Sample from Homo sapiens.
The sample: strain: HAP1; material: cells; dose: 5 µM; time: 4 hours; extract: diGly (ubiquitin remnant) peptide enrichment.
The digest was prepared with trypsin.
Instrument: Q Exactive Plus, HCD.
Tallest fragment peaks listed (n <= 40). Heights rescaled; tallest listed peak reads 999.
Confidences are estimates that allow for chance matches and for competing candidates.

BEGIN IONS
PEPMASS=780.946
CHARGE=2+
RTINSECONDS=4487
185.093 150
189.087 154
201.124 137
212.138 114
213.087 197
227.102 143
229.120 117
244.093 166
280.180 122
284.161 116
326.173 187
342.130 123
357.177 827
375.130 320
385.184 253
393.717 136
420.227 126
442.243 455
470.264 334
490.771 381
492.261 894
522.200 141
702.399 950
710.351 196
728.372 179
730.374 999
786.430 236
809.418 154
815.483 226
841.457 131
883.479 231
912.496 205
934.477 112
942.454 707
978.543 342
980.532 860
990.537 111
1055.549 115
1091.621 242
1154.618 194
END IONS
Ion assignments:
280.180: y2 +EK(+4.03)
492.261: y4 +PD
702.399: y6 +PL
815.483: y7 +I
978.543: y8 +Y
1091.621: y9 +I
229.120: b2 +LD
357.177: b3 +Q
470.264: b4 +L
201.124: a2
326.173: LPD internal
342.130: PDE internal
Putative peptide: LDQLIYIPLPDEK(+4.03)
ID confidence: high
Not ruled out: none in contention
Modifications: a SILAC label on K13
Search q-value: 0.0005
Observed mass: 1559.877 Da